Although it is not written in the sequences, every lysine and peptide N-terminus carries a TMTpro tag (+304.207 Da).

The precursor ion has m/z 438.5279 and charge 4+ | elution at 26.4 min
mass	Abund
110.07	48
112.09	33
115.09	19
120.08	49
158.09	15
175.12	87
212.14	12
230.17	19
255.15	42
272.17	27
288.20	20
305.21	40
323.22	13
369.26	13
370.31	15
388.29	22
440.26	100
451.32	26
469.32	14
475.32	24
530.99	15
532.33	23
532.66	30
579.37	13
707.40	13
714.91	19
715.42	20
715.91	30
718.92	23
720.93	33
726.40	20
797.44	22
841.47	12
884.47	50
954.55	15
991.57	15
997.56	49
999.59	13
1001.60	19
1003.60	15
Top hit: KLSAFRPAPR [99%]
Modifications: only the fixed ones; Chemical formula: C68[13C]14H137N19[15N]4O18; Explained intensity: 52%; Backbone bonds with an ion: 5 of 9; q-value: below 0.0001; Precursor neutral mass: 1750.082 Da
What each peak is: y4 440.26; y1 175.12; y8-NH3 884.47; imm F 120.08; y9-NH3 997.56; y2-NH3 255.15; whole tag 305.21; imm R-NH3 112.09; y2 272.17; y7-NH3 797.44; y6-NH3 726.40; y1-NH3 158.09; b3++ 469.32; b1++ 369.26

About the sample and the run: Source species: Homo sapiens. Recorded for this sample: strain: LNCaP; material: nuclear lysate. Proteolytic enzyme: trypsin. Fragment spectra were generated by HCD and measured on Orbitrap Exploris 480.